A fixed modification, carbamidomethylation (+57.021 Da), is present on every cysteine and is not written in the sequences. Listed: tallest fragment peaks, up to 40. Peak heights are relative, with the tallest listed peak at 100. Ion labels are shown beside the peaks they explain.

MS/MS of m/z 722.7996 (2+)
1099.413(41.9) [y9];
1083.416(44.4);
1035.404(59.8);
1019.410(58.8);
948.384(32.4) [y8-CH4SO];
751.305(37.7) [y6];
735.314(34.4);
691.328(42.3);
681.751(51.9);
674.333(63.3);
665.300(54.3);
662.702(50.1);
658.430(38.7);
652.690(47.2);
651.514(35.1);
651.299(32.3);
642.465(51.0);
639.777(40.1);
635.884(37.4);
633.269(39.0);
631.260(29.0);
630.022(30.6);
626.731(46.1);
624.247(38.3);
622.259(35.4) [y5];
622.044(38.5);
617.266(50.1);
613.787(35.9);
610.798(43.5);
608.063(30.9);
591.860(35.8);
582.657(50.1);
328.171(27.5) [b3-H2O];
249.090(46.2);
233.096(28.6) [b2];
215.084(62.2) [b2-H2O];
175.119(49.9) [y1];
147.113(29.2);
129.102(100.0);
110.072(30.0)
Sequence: MTISNM[Oxidation]EADM[Oxidation]NR, probability 90%
PTMs: oxidation on M6 and oxidation on M10
Formula: C54H93N17O23S3
Theoretical neutral mass: 1443.5792 Da
Error: +3.7 ppm
Neutral mass: 1443.585 Da

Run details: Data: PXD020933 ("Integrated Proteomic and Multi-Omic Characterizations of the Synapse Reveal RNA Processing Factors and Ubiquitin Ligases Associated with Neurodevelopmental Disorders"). The study's record names Homo sapiens and Mus musculus. Recorded for this sample: strain: hiPSC-derived induced neurons; material: induced neurons; time: 3 weeks; extract: postsynaptic density fraction. The digesting enzyme was trypsin. The mass spectrometer used was Q Exactive, with HCD as the fragmentation method.